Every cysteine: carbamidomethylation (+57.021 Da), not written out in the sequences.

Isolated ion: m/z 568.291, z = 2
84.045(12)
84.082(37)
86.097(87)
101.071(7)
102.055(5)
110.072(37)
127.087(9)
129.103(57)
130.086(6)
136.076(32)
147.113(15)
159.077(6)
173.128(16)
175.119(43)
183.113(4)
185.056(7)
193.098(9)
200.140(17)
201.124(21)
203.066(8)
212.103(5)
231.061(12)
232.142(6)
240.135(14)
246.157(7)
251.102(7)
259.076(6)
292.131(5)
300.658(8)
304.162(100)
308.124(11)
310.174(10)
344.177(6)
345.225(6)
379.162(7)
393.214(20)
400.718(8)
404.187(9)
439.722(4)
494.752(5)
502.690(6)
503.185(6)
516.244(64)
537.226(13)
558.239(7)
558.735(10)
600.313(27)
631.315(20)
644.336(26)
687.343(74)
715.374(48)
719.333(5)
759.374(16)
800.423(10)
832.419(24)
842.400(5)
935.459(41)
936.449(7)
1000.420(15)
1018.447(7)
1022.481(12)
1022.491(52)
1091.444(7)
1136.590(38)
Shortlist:
1. LSGYAKPDER	0.99
Modifications: none | Molecular formula: C49H78N14O17 | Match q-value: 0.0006 | Observed mass: 1134.567 Da | Order not fixed by the main ion series: P7-D8
Matched peaks: 84.045: immonium E-18; 84.082: immonium K-17; 86.097: immonium L/I; 102.055: immonium E; 136.076: immonium Y; 173.128: a_2; 175.119: y_1; 183.113: b_2-18; 200.140: int(AK); 201.124: b_2; 240.135: b_3-18; 292.131: int(GYA); 304.162: y_2; 308.124: int(SGY); 379.162: int(SGYA); 439.722: y_7(2+); 516.244: y_4; 644.336: y_5; 715.374: y_6; 832.419: b_8; 935.459: y_8; 1022.491: y_9

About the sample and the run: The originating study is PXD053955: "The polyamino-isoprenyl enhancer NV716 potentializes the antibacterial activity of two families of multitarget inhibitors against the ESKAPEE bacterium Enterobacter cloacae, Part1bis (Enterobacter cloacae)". The sample material stems from Enterobacter cloacae. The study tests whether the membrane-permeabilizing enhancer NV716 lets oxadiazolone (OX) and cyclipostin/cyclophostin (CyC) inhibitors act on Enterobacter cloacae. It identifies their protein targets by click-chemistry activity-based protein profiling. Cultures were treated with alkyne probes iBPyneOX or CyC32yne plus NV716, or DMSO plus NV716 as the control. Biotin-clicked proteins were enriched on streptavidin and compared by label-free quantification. Cells treated overnight with probe plus NV716 were bead-lysed, clicked to desthiobiotin-PEG3-azide and enriched on streptavidin. Proteins ran briefly into a NuPAGE gel and were trypsin digested. LC-MS/MS ran on a Q Exactive Plus with HCD, label-free quantification. The sample: strain: ATCC 23355; material: cell lysate; extract: streptavidin enrichment of click-labelled proteins. The proteins were cleaved with trypsin. Instrument = Q Exactive Plus. Fragment peaks have been charge-reduced to 1+ wherever their charge could be determined.